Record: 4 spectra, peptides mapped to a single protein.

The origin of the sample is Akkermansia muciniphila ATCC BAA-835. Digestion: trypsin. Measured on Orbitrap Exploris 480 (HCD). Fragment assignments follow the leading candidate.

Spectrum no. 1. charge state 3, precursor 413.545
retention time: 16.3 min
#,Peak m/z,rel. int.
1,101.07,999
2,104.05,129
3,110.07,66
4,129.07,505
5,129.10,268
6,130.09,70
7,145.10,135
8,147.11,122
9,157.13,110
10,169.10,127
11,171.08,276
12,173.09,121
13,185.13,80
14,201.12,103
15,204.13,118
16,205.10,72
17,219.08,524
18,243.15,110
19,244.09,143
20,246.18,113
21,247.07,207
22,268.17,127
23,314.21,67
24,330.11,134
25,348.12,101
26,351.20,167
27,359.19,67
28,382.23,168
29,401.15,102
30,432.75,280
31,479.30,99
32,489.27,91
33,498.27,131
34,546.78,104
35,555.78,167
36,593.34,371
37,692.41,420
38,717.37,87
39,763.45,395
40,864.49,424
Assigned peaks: 101.07 a2; 104.05 immonium M; 129.07 b2; 129.10 y1-H2O; 130.09 y1-NH3; 145.10 int TA-CO; 147.11 y1; 173.09 int TA; 204.13 y2; 219.08 int DM-CO; 243.15 int NK; 244.09 b3; 247.07 int DM; 330.11 int DMT-H2O; 348.12 int DMT; 351.20 y3; 382.23 y7²⁺; 432.75 y8²⁺; 479.30 y4; 498.27 y9²⁺; 546.78 y10-H2O²⁺; 555.78 y10²⁺; 593.34 y5; 692.41 y6; 763.45 y7; 864.49 y8
Ranking:
- GADMTAVNKFGK | 0.99

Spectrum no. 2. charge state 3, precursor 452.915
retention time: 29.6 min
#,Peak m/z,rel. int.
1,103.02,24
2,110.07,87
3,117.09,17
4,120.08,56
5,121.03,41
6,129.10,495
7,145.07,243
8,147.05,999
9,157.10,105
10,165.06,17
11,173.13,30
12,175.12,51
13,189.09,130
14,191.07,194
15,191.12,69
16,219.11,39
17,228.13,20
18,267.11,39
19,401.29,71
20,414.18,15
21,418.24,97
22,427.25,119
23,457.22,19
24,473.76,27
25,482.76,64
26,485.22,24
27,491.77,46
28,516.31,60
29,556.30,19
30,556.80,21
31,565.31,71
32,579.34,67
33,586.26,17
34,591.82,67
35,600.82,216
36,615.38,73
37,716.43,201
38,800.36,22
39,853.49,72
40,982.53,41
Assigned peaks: 110.07 immonium H; 120.08 immonium F; 129.10 a2; 157.10 b2; 175.12 y1; 191.12 int AF-CO; 219.11 int AF; 228.13 b3; 267.11 int EH; 401.29 y3; 414.18 int FEH; 418.24 y7-H2O²⁺; 427.25 y7²⁺; 482.76 y8-H2O²⁺; 485.22 int AFEH; 491.77 y8²⁺; 516.31 y4; 556.30 y9-H2O²⁺; 556.80 y9-H2O²⁺ iso1; 565.31 y9²⁺; 591.82 b11²⁺; 600.82 y10²⁺; 615.38 y5; 716.43 y6; 853.49 y7; 982.53 y8
Ranking:
- GVAFEHTVDLLR | 0.99

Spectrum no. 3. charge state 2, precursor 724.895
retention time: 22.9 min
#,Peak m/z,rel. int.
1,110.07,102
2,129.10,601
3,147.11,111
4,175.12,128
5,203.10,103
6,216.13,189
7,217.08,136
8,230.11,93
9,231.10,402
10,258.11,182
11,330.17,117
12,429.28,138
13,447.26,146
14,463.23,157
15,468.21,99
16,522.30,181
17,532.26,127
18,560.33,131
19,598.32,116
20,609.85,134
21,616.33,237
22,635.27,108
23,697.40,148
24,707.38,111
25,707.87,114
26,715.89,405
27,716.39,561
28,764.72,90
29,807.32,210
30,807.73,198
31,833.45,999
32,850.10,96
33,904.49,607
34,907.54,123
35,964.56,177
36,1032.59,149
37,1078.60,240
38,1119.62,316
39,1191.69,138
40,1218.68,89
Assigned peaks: 175.12 y1; 203.10 a2; 216.13 int SK; 231.10 b2; 330.17 b3; 522.30 y4; 598.32 b6-H2O; 609.85 y11²⁺; 616.33 b6; 715.89 prec-H2O²⁺; 833.45 y7; 904.49 y8; 1032.59 y9; 1119.62 y10; 1218.68 y11
Ranking:
- TEVSKAPVDSFIR | 0.99

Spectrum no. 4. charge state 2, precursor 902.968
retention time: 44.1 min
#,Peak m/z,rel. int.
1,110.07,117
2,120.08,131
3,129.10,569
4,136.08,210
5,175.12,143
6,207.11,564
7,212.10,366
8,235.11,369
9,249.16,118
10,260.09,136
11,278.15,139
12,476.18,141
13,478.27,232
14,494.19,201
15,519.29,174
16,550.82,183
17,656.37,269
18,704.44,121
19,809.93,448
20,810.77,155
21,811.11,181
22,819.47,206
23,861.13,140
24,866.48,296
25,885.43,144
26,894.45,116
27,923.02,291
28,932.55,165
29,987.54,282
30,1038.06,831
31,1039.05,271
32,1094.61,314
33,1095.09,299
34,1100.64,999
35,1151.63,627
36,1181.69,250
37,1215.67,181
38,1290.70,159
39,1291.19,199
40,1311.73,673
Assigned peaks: 120.08 immonium F; 129.10 y1-H2O; 207.11 a2; 235.11 b2; 260.09 int SGD; 278.15 y2; 476.18 b5-H2O; 478.27 y4; 494.19 b5; 550.82 y10²⁺; 656.37 y12²⁺; 704.44 y6; 819.47 y7; 894.45 prec-NH3²⁺; 932.55 y8; 1100.64 y10; 1311.73 y12
Ranking:
- SFSGDPNPALDLITVMK | 0.90

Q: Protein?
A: Ankyrin (Amuc_1063, B2UR04).

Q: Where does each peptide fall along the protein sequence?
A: SFSGDPNPALDLITVMK (32-48), GADMTAVNKFGK (203-214), TEVSKAPVDSFIR (236-248), GVAFEHTVDLLR (325-336).

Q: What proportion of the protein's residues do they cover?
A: The covered part amounts to 54 of 341 residues (16%).